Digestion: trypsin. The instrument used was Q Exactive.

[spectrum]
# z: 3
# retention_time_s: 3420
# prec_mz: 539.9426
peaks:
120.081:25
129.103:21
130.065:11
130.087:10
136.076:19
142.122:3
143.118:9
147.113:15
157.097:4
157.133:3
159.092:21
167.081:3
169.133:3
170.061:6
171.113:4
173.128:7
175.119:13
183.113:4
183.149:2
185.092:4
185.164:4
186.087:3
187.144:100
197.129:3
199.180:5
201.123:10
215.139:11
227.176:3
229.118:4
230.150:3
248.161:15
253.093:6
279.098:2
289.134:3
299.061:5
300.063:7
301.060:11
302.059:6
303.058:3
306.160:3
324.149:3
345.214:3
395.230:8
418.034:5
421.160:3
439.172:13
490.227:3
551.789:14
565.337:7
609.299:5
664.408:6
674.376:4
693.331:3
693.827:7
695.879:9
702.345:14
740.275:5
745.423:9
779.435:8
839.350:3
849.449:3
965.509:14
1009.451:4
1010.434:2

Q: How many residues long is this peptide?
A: Residue count: 13.

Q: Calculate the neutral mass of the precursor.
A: (m/z − 1.00728) × 3 = 1616.806 Da.

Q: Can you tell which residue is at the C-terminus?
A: The residue is lysine (K).

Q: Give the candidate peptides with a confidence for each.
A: TLWDHWDVGLFTK (99%)

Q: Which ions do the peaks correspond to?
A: 120.081 (imm F) | 129.103 (y1-H2O) | 130.087 (y1-NH3) | 143.118 (internal GL-CO) | 147.113 (y1) | 157.097 (internal VG) | 159.092 (imm W) | 171.113 (internal GL) | 187.144 (a2) | 197.129 (b2-H2O) | 215.139 (b2) | 230.150 (y2-H2O) | 248.161 (y2) | 253.093 (internal DH) | 324.149 (internal HW) | 395.230 (y3) | 439.172 (internal WDH) | 551.789 (y9 2+) | 565.337 (y5) | 609.299 (y10 2+) | 664.408 (y6) | 693.331 (y11-H2O 2+) | 693.827 (y11-NH3 2+) | 702.345 (y11 2+) | 779.435 (y7) | 965.509 (y8)

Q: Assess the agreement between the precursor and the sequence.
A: The calculated m/z is 539.9402, so the error is +4.5 ppm.

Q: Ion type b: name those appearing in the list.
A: b2.

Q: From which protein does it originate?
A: Membrane protein (FRAAL6855, Q0RAR2), residues 97 to 109.

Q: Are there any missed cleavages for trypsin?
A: Count: 0.